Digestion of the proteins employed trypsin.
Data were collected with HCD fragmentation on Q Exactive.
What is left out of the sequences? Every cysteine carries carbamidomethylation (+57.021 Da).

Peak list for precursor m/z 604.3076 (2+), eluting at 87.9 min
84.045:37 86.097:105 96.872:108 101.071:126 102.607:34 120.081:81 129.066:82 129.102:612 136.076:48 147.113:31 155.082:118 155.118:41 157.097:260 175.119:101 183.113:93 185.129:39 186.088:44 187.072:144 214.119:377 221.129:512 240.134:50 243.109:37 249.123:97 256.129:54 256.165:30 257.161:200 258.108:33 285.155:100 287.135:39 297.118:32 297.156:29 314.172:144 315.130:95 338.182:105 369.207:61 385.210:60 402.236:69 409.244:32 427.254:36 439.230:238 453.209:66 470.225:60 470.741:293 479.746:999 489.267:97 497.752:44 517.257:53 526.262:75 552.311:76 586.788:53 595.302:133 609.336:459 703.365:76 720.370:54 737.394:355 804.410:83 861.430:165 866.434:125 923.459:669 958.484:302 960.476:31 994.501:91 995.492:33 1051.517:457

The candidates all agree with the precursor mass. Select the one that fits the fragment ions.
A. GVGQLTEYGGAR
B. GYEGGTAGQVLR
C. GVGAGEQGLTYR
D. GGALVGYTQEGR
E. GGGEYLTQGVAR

Best fit: C

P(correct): 99%
Peak identities: [(84.045, "immonium E-H2O"), (86.097, "immonium L/I"), (101.071, "immonium Q"), (129.066, "internal GA"), (129.102, "a2"), (136.076, "immonium Y"), (157.097, "b2"), (175.119, "y1"), (186.088, "internal QG"), (187.072, "internal GE"), (214.119, "b3"), (257.161, "a4"), (258.108, "internal EQ"), (285.155, "b4"), (297.118, "internal GEQ-H2O"), (315.130, "internal GEQ"), (338.182, "y2"), (439.230, "y3"), (453.209, "b6-H2O"), (497.752, "y9++"), (517.257, "y10-H2O++"), (526.262, "y10++"), (552.311, "y4"), (595.302, "precursor-H2O++"), (609.336, "y5"), (720.370, "y6-NH3"), (737.394, "y6"), (866.434, "y7"), (923.459, "y8"), (994.501, "y9"), (1051.517, "y10")]